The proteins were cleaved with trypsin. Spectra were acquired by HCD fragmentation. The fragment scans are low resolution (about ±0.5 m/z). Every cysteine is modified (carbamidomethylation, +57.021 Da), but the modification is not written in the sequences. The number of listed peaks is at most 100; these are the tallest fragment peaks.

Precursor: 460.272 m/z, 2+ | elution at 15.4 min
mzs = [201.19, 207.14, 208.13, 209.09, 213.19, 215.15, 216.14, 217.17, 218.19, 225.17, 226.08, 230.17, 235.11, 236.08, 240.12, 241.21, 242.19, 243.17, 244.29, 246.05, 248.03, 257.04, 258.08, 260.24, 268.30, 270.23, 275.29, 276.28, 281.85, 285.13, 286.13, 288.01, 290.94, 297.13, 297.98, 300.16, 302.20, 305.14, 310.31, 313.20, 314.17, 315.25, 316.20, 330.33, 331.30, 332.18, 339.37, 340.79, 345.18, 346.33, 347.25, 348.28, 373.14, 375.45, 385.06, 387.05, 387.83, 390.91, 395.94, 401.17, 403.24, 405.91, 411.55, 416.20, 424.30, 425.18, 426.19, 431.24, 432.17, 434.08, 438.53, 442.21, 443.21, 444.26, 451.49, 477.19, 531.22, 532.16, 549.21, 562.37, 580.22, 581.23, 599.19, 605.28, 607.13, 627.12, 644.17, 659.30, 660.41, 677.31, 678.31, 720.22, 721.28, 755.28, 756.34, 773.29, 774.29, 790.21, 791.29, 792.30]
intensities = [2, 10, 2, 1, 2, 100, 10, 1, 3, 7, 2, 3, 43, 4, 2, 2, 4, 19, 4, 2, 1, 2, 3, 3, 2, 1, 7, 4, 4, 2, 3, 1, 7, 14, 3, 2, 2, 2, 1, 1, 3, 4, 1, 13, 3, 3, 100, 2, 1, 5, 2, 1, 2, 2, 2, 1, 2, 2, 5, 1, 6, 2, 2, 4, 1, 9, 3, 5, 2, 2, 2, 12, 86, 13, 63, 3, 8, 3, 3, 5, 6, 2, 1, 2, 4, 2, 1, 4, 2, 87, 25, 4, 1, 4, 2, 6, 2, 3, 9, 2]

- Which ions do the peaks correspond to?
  {"443.21": "y4", "580.22": "y5 +H", "677.31": "y6 +P", "339.37": "y6^2", "243.17": "b2 +EI", "477.19": "b4 +PH", "258.08": "y2-17", "425.18": "y4-18", "225.17": "b2-18", "755.28": "b7-18", "215.15": "a2", "451.49": "parent-18^2", "444.26": "y4 M+1", "581.23": "y5 M+1", "678.31": "y6 M+1"}

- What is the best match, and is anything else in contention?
  EIPHPAKK
Estimated confidence: 99%